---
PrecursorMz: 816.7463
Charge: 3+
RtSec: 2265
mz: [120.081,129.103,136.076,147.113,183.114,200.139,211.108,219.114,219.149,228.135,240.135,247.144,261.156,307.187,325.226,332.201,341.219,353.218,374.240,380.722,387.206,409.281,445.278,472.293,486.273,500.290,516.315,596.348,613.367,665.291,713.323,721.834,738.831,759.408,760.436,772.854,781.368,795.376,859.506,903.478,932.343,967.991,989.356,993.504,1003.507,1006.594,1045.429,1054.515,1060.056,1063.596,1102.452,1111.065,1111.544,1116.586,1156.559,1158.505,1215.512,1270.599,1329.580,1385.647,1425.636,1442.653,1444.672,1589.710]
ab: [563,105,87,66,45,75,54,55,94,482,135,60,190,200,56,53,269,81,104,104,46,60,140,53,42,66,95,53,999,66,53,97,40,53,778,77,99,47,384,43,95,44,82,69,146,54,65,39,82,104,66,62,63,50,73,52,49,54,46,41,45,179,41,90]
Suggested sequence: INLIGEHTDYNDGFVFPAAINK
Reliability: 0.99
Could also be: none in contention
Mods: none; Theoretical neutral mass: 2447.2121 Da; Error: +2.0 ppm; Share of listed intensity explained: 76%; Cleavages seen: 15 of 21; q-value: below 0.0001; Organism: Cellulophaga lytica; Precursor neutral mass: 2447.217 Da; Residues whose order the peaks leave open: I1-N2, I4-D9
Annotation: 613.367 y6, 760.436 y7, 120.081 immonium F, 228.135 b2, 859.506 y8, 341.219 b3, 307.187 y6^2, 261.156 y2, 1442.653 b13, 445.278 y4, 240.135 int. PAA, 129.103 y1-H2O, 1063.596 y10, 380.722 y7^2, 374.240 y3, 721.834 b13^2, 516.315 y5, 219.149 int. FV-CO, 1589.710 b14, 136.076 immonium Y, 353.218 int. PAAI, 200.139 a2, 1156.559 b10, 993.504 b9, 147.113 y1, 247.144 int. FV, 211.108 b2-NH3, 1270.599 b11, 713.323 b13-NH3^2, 759.408 b7-H2O, 387.206 int. FPAA, 1425.636 b13-NH3, 1385.647 b12, 1054.515 y19^2

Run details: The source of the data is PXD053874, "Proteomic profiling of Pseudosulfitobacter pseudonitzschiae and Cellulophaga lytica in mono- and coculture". Species listed for the study: Cellulophaga lytica and Pseudosulfitobacter pseudonitzschiae. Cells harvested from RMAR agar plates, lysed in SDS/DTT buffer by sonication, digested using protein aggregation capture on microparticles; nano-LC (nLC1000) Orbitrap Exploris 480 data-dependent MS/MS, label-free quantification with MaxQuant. The sample was digested using trypsin. Tandem mass spectra were obtained on Orbitrap Exploris 480 by means of HCD fragmentation.